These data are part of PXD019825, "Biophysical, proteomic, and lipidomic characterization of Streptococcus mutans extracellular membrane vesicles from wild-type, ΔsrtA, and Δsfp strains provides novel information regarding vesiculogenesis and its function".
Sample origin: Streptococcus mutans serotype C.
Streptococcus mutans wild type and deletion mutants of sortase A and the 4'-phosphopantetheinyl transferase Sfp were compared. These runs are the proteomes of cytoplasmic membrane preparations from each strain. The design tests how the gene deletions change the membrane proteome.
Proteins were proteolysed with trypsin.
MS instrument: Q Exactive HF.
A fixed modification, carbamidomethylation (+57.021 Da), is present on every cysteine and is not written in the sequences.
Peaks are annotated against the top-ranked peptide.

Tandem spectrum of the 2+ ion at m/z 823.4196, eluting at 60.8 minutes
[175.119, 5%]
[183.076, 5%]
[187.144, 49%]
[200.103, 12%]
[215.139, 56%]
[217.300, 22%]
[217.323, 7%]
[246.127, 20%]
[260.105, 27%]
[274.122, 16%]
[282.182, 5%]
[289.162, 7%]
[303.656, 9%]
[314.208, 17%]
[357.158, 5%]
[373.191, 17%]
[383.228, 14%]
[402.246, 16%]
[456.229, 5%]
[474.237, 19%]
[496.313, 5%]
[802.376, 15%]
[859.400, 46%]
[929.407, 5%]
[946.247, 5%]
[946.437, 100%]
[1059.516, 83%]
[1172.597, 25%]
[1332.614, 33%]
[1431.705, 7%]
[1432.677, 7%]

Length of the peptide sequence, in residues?
Number of residues: 15.

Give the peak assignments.
175.119 y1+ +R | 289.162 y2+ +N | 402.246 y3+ +I | 802.376 y7+ | 859.400 y8+ +G | 946.437 y9+ +S | 1059.516 y10+ +I | 1172.597 y11+ +I | 1332.614 y12+ +C | 1431.705 y13+ +V | 215.139 b2+ +TI | 314.208 b3+ +V | 474.237 b4+ +C | 929.407 y9-NH3+ | 456.229 b4-H2O+ | 187.144 a2+ | 246.127 int CI-CO | 260.105 int VC | 274.122 int CI | 373.191 int IVC

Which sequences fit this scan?
TIVCIISGGNNDINR
Estimated confidence: near certain

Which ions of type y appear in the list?
y1, y2, y3, y7, y8, y9, y10, y11, y12 and y13.

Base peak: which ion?
Peak m/z 946.437 -> y9+: the last 9 residues (SGGNNDINR), charge 1+.

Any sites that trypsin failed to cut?
No missed cleavages.